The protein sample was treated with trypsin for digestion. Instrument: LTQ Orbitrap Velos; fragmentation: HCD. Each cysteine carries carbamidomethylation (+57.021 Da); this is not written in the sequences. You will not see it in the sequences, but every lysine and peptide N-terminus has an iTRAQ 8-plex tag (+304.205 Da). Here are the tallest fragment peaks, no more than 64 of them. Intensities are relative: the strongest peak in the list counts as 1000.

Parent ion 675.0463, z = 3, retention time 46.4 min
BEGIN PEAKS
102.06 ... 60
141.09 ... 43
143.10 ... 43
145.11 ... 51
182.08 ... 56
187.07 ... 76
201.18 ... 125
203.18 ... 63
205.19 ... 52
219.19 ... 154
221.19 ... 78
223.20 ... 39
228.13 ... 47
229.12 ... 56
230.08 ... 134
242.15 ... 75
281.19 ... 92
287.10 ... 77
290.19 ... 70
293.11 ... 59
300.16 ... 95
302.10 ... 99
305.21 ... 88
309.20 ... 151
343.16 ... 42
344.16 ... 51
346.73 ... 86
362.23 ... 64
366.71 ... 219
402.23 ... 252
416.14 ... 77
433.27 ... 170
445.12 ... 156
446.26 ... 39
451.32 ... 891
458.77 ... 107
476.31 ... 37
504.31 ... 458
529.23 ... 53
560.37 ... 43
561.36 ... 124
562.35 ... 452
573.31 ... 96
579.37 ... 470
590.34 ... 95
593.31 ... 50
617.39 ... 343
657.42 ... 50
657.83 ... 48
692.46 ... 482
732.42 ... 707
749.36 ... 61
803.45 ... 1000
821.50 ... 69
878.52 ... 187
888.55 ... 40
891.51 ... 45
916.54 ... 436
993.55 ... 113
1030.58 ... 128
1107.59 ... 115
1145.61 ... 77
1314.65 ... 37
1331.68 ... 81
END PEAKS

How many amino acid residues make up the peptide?
A total of 14 residues.

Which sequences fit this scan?
GAAIDALNDGELQK
Certainty: 0.99
Other candidates: none

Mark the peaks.
imm(E) 102.06
internal-DA 187.07
internal-LN 228.13
internal-ID 229.12
internal-ND 230.08
internal-LQ 242.15
internal-NDG 287.10
y2++ 290.19
internal-AID 300.16
internal-DGE 302.10
intact tag 305.21
internal-LND 343.16
y3++ 346.73
b1 362.23
internal-NDGE 416.14
b2 433.27
y1 451.32
a3 476.31
b3 504.31
y2-H2O 561.36
y2-NH3 562.35
y2 579.37
b4 617.39
y3 692.46
b5 732.42
b6 803.45
y4 821.50
y5 878.52
a7 888.55
b7 916.54
y6 993.55
b8 1030.58
y7 1107.59
b9 1145.61
b11-NH3 1314.65
b11 1331.68

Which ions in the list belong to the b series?
b1, b2, b3, b4, b5, b6, b7, b8, b9 and b11.

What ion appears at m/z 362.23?
m/z 362.23 is assigned as b1, that is, the first residue (G), charge 1+.

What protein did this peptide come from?
Hsc70-interacting protein (St13, P50503, Rattus norvegicus), residues 118 to 131; it is shared, with other genes numbering 1.